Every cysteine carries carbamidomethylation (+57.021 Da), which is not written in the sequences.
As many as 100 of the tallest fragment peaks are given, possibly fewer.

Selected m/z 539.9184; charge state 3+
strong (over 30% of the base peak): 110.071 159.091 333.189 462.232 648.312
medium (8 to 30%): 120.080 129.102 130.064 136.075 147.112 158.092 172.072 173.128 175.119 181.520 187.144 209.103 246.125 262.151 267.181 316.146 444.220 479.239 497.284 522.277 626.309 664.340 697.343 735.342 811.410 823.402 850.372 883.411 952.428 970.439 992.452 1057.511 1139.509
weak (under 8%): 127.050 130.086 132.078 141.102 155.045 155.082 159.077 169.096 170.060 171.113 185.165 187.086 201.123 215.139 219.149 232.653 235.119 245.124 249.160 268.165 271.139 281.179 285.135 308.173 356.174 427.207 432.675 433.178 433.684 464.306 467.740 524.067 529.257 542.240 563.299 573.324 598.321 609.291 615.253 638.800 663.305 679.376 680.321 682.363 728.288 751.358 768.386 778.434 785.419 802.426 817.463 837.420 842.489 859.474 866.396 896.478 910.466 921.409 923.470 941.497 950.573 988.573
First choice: GNVAHFAADSWEASR
Estimated probability: 99%
Lower-ranked matches: -
Formula: C70H100N22O23 | Theoretical neutral mass: 1616.7332 Da | Matched intensity: 57% | Cleavages seen: 13 of 14 | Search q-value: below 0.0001 | Protein match: PLU-1 family protein (TGME49_253750, S8F7G4) | Stretches of unproven order: G1-N2
Fragment assignments:
ion	m/z
y4	462.232
imm. W	159.091
y3	333.189
imm. H	110.071
y5	648.312
y1	175.119
y6	735.342
imm. F	120.080
b10	970.439
b9	883.411
b2	172.072
y4-H2O	444.220
b6	626.309
y10	1139.509
y7	850.372
y2	262.151
b10-H2O	952.428
b7	697.343
y9	992.452
y1-NH3	158.092
internal AH	209.103
b5	479.239
y5-NH3^2+	316.146
b7-NH3	680.321
b8	768.386
internal VAH	308.173
internal AS	159.077
y2-NH3	245.124
b9-NH3	866.396
b2-NH3	155.045
y11^2+	638.800
b3	271.139
internal HF	285.135
internal AHF	356.174
internal AHFA	427.207
y8	921.409
internal VA	171.113
b8-NH3	751.358

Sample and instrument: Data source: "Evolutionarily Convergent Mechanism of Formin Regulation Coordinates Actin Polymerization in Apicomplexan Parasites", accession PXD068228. In terms of species, the sample is from Toxoplasma gondii ME49. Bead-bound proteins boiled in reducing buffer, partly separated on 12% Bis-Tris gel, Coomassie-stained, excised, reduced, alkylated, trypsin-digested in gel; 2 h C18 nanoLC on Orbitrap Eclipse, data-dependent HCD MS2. Sample details: strain: ME49; extract: in-gel tryptic digest. The digest was prepared with trypsin. Instrument = Orbitrap Eclipse.